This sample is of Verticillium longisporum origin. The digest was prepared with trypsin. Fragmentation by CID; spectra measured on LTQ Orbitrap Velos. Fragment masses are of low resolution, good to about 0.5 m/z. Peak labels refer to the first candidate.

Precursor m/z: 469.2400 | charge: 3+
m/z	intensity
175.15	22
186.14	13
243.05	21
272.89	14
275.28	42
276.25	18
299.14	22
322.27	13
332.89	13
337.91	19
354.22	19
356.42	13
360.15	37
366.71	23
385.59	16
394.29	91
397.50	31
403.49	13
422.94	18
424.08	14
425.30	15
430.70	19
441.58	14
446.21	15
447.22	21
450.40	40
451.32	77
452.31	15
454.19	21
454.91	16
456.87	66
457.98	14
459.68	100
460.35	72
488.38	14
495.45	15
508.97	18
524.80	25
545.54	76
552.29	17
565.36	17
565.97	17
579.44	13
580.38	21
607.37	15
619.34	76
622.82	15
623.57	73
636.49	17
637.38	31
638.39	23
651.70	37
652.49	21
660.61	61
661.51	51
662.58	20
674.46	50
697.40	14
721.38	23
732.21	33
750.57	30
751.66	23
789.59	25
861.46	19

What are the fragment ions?
mz,ion
175.15,y1
360.15,y3
488.38,y4
545.54,y5
674.46,y6
337.91,y6^2+
394.29,y7^2+
565.36,y11^2+
619.34,b6
366.71,b7^2+
861.46,b8
459.68,b9^2+
552.29,b11^2+

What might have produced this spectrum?
IYGEGVIEGQGQR
Confidence: confident

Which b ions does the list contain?
b6, b7, b8, b9 and b11.

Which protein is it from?
galacturonan 1,4-alpha-galacturonidase (BN1723_001487, A0A0G4KF61), residues 144 to 156; number of other genes with the same peptide: 2.